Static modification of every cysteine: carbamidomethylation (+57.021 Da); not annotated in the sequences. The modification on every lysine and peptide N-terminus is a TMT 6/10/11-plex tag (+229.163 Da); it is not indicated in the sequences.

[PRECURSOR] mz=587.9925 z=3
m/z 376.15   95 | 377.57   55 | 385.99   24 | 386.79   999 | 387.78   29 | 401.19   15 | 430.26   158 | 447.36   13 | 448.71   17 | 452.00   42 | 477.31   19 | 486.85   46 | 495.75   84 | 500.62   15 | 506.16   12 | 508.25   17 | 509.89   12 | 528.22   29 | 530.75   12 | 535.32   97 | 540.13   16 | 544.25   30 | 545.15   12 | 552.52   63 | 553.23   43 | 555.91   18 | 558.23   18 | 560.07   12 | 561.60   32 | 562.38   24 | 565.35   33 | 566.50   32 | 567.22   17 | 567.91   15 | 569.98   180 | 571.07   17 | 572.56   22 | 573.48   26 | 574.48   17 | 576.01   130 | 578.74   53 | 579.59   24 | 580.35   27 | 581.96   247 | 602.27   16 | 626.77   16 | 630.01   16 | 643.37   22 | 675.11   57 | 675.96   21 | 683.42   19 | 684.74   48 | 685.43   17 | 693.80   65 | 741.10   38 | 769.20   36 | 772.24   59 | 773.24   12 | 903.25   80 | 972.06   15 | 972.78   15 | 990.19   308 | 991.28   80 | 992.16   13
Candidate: SITADGESPPTTK [0.99]
Mods: only the fixed ones | Chemical formula: C70[13C]8H130N16[15N]2O27 | Calculated mass: 1760.9562 Da | Mass error: -0.3 ppm | Matched intensity: 64% | Bonds covered: 5 of 12 | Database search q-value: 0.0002
Annotated peaks: y5 2+ (386.79) | b8 (990.19) | parent-H2O 3+ (581.96) | y6 2+ or b2 (430.26) | b9-H2O 2+ (535.32) | y1 (376.15) | b8 2+ (495.75) | b8 M+1 (991.28) | b7 (903.25) | b12 2+ (693.80) | y5 (772.24) | y4 (675.11) | b7 2+ (452.00) | b9 2+ (544.25) | b11 2+ (643.37) | y4 M+1 (675.96) | y5 M+1 (773.24)

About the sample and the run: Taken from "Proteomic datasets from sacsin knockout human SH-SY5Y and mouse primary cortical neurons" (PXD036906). Species: Mus musculus. enzyme=trypsin. Fragmentation used: CID. Fragments were measured at unit resolution, so match them within 0.5 m/z.